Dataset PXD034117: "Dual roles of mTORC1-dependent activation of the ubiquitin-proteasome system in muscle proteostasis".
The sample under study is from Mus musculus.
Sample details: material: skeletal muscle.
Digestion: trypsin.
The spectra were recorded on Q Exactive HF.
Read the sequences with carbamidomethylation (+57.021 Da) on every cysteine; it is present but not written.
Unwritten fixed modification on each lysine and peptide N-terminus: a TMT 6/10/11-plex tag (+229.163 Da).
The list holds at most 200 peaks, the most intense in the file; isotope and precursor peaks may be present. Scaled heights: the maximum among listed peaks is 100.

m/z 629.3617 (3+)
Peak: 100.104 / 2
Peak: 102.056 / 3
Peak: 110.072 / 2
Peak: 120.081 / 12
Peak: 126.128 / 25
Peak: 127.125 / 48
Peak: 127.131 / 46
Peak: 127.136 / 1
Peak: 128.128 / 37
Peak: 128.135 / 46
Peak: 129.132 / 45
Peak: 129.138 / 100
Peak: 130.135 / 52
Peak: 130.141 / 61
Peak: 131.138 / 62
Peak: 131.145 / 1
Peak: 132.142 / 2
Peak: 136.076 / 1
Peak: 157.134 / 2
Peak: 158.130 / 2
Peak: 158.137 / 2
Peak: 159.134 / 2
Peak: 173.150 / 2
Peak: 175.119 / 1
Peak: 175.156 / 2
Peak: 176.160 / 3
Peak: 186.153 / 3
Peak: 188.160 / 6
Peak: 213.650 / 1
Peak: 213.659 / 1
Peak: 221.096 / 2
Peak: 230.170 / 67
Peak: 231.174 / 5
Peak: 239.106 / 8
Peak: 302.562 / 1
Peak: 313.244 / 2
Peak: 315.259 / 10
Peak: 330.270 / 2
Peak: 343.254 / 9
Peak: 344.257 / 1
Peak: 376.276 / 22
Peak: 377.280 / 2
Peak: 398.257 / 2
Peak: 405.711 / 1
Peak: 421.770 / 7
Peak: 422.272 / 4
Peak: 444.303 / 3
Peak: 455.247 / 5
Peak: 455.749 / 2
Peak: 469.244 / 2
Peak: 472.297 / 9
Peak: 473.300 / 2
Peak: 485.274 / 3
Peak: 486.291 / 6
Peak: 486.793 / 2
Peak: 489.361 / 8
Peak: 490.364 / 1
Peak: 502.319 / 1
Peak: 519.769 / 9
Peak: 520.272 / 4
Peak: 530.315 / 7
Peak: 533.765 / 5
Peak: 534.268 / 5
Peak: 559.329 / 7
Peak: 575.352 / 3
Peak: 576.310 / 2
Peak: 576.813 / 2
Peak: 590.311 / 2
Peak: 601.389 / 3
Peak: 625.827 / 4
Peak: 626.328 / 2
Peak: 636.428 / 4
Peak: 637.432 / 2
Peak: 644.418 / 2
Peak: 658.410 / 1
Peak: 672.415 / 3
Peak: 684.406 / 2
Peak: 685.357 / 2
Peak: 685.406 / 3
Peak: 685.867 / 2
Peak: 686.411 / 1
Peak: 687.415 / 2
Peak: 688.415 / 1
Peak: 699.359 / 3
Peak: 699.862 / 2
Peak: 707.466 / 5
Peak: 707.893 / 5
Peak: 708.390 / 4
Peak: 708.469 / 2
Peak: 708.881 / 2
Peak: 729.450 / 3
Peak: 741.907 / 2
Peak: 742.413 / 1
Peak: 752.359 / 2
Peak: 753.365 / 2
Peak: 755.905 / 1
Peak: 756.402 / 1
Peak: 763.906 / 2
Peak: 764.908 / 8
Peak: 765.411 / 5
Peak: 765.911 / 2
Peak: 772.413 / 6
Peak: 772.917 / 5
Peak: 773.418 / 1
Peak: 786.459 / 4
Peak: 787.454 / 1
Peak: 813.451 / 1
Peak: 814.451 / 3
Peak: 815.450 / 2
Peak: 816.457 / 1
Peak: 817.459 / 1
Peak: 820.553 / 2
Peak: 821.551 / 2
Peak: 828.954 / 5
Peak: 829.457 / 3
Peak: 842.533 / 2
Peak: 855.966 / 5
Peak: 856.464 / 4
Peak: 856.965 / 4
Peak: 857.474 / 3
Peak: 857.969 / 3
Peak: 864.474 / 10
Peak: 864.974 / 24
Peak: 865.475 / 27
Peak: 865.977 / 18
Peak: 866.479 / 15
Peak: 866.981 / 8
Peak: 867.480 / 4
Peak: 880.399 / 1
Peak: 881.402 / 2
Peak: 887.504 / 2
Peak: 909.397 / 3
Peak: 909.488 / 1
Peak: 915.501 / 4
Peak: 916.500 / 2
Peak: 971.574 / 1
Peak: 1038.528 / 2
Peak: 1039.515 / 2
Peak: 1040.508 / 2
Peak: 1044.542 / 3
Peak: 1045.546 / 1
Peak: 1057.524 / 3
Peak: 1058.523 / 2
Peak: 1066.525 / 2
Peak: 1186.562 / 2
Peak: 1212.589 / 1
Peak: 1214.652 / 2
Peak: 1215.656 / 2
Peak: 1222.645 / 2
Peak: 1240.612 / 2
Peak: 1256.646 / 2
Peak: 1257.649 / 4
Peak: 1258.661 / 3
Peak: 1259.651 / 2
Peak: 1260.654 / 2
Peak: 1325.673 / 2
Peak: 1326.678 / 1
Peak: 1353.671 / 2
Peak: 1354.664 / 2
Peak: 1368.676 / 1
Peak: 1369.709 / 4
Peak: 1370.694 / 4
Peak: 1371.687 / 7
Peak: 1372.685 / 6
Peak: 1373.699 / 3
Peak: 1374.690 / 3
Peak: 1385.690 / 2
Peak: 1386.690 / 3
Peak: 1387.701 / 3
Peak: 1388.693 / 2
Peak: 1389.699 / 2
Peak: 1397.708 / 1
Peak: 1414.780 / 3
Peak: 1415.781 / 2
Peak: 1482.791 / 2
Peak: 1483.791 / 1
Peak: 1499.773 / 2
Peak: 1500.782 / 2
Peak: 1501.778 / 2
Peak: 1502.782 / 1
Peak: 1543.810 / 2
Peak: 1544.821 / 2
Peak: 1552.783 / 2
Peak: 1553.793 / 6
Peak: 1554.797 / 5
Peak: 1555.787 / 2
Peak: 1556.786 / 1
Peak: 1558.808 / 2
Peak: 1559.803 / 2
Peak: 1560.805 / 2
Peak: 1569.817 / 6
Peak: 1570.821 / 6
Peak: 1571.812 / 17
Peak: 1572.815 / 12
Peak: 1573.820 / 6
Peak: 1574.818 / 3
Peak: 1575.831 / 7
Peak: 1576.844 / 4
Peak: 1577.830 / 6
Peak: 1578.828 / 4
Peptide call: LESLDQNNVLSIRR
Certainty: fairly confident, 90%
Mods: only the fixed ones | Formula: C77[13C]4H141N24[15N]O26 | Calculated mass: 1885.0584 Da | Precursor mass error: +2.6 ppm | Matched intensity: 55% | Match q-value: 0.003 | Source protein: Olfactomedin-4 (Olfm4, Q3UZZ4) | Protein's organism: Mus musculus | Stretches of unproven order: D5-Q6, N7-V9, L10-S11, I12-R13
Fragment matches:
- reporter, 129.138
- cleaved tag, 230.170
- reporter, 131.138
- reporter, 130.141
- reporter, 130.135
- reporter, 127.125
- reporter, 127.131
- reporter, 128.135
- reporter, 129.132
- reporter, 128.128
- reporter, 126.128
- a1, 315.259
- b2, 472.297
- b1, 343.254
- b3, 559.329
- y13++, 772.413
- y8++, 486.291
- y12++, 707.893
- y13++ M+1, 772.917
- cleaved tag M+1, 231.174
- b6, 915.501
- y12++ M+1, 708.390
- Imm-E, 102.056
- y3, 444.303
- b4, 672.415
- y12, 1414.780
- b6 M+1, 916.500
- a6, 887.504
- y12 M+1, 1415.781
- b2 M+1, 473.300
- y10 M+1, 1215.656
- reporter M+1, 132.142
- y13, 1543.810
- y10, 1214.652
- y8++ M+1, 486.793
- y5, 644.418
- y13-NH3++, 763.906
- y13 M+1, 1544.821
- reporter, 131.145
- y13++ M+2, 773.418
- y8, 971.574
- reporter, 127.136
- y1, 175.119
- b1 M+1, 344.257